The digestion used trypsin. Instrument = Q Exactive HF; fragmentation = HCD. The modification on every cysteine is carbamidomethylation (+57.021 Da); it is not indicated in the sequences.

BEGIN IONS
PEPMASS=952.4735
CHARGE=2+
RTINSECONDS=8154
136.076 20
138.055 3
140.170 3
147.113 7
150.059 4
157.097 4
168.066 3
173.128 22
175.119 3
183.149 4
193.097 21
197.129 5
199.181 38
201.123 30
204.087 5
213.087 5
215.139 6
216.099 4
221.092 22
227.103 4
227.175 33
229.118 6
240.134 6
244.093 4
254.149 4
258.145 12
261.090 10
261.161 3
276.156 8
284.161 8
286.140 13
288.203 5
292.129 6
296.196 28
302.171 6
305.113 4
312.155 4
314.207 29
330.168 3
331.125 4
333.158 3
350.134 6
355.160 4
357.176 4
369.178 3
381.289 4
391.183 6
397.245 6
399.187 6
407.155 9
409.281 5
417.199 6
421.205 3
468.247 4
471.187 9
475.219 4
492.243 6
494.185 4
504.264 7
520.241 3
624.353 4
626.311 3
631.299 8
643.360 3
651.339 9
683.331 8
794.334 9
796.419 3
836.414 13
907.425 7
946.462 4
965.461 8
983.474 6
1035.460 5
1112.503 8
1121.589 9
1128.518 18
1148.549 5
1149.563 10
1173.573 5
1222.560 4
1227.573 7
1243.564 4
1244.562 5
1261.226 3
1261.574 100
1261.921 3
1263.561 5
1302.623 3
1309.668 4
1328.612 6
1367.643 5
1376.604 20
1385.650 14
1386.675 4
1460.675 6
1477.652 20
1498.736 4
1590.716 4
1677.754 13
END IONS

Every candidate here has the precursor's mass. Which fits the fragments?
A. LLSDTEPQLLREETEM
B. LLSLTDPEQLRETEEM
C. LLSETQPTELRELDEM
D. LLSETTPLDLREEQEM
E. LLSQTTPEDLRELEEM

LLSLTDPEQLRETEEM (B).

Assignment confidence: 99%
Interpreted peaks: y10 at 1261.574 | a2 at 199.181 | b2 at 227.175 | b3 at 314.207 | b3-H2O at 296.196 | y12 at 1477.652 | y11 at 1376.604 | y14 at 1677.754 | y2-H2O at 261.090 | y6 at 794.334 | y10²⁺ at 631.299 | internal SLT-H2O at 284.161 | y7 at 907.425 | internal SLT at 302.171 | internal SLTD at 417.199 | y8 at 1035.460 | b4-H2O at 409.281 | y10-NH3 at 1244.562 | internal LTD-H2O at 312.155 | internal PEQ at 355.160 | y10-H2O at 1243.564 | y13 at 1590.716 | y1 at 150.059 | internal PEQL at 468.247 | internal LTD at 330.168 | b6 at 643.360